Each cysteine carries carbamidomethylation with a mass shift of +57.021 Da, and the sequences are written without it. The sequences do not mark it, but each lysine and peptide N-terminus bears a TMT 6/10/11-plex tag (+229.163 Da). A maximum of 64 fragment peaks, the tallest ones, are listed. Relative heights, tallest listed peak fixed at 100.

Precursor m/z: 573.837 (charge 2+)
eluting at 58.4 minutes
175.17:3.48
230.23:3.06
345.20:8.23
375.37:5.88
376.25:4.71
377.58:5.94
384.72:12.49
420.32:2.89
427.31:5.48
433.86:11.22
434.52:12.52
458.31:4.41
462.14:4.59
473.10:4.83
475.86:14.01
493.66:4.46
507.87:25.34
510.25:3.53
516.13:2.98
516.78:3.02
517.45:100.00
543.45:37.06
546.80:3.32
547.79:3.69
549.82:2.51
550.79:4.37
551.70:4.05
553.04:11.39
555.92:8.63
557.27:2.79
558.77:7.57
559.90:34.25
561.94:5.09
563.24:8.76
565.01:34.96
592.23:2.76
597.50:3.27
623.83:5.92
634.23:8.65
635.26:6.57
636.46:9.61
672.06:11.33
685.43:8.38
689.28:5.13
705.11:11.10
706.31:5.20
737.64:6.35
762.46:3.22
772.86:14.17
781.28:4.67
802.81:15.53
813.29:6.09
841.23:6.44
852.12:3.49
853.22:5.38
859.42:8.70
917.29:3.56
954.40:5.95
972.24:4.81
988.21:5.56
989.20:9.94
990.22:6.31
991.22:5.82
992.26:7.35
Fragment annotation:
y1: 175.17
b1: 345.20
y3: 375.37
b2: 458.31
y4: 462.14
y5-18: 557.27
precursor-18^2: 565.01
b4: 685.43
y6: 689.28
b6: 859.42
Candidate peptides: {"DINLSSLR": "firm, 99%"}
Mods: only the fixed ones; Elemental formula: C46[13C]4H88N13[15N]O16; Intensity explained: 14%; Bond coverage: 6 of 7; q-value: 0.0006; Protein's organism: Homo sapiens

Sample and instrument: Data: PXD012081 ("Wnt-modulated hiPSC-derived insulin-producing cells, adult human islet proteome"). Sample from Homo sapiens. Conditions of this sample: run type: fraction series; material: hiPSC-derived pancreatic endocrine cells and adult pancreatic islets (mixed in TMT pool); extract: basic pH reversed-phase peptide fraction. The proteins underwent trypsin digestion. Spectra from Orbitrap Fusion, fragmentation method CID. Fragment m/z values are accurate only to about 0.5.